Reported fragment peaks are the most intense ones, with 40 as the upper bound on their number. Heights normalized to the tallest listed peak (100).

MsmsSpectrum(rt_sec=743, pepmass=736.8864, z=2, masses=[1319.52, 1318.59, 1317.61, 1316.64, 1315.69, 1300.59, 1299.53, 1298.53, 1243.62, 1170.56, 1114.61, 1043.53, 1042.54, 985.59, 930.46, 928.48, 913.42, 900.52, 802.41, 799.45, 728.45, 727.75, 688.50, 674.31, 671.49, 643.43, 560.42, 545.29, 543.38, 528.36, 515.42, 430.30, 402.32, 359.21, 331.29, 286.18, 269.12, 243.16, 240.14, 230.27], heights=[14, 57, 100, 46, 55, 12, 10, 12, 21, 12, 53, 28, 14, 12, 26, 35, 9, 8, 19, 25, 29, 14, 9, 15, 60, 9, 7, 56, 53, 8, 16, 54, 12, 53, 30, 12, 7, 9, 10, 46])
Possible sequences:
  [+229.1629]-EALQQEGGQQR, probability 0.99
Modifications: a TMT 6/10/11-plex tag on the N-terminus
Mass error: +0.0 ppm
Intensity explained: 61%
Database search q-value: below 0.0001
Source protein: Golgin subfamily A member 4 (Golga4, Q91VW5)
Protein's organism: Mus musculus
Precursor neutral mass: 1471.758 Da
Order taken from the database: none
Fragment ions:
y5: 545.29
y6: 674.31
y7: 802.41
y8: 930.46
y9: 1043.53
y10: 1114.61
b1: 359.21
b2: 430.30
b3: 543.38
b4: 671.49
b5: 799.45
b6: 928.48
b7: 985.59
b8: 1042.54
b9: 1170.56
b10: 1298.53
y2-NH3: 286.18
y5-NH3: 528.36
y8-NH3: 913.42
a1: 331.29
a2: 402.32
a3: 515.42
a4: 643.43
a6: 900.52
p-H2O(2+): 727.75
b10 iso1: 1299.53

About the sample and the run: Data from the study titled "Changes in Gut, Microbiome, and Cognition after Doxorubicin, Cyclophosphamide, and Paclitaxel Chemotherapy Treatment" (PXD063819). Organism(s): Mus musculus. The proteins had been digested by trypsin. Which instrument? Orbitrap Eclipse. Low-resolution MS/MS; allow 0.5 m/z on fragment masses.